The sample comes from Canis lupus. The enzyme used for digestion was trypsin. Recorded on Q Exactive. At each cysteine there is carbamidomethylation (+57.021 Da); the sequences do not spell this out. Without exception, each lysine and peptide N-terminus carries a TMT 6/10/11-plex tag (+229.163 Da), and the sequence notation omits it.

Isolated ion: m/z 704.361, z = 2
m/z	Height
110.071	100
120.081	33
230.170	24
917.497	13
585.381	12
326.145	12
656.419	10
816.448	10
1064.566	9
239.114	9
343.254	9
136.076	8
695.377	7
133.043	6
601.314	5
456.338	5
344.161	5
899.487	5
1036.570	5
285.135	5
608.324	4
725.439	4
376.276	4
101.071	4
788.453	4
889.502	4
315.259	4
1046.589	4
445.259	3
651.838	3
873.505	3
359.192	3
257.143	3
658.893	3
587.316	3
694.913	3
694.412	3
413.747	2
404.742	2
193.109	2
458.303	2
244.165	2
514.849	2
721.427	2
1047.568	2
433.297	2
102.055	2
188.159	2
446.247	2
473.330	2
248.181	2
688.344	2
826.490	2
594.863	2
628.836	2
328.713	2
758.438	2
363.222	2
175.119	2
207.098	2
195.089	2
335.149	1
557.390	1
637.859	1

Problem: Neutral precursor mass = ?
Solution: The calculation (m/z − 1.00728) × 2 returns 1406.707 Da.

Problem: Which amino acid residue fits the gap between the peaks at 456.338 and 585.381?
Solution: The distance between the peaks is 129.043, which fits the residue mass of glutamate (E), 129.043.

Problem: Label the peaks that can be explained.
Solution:
207.098: y2
343.254: b1
456.338: b2
585.381: b3
656.419: b4
816.448: b5
917.497: b6
1064.566: b7
601.314: b8++
651.838: b9++
326.145: y3-H2O
899.487: b6-H2O
315.259: a1
557.390: a3
788.453: a5
889.502: a6
1036.570: a7
239.114: int(HT)
285.135: int(FH)
102.055: Imm-E
110.071: Imm-H
120.081: Imm-F
133.043: Imm-C(cam)
230.170: intact tag

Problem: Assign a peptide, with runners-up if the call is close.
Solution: LLEACTFHTS
Probability correct: 0.99

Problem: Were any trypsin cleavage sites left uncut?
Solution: It has none.

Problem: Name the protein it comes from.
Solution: Serotransferrin (INHCA, A0A8C0TKF4), residues 747 to 756; number of other genes with the same peptide: 1.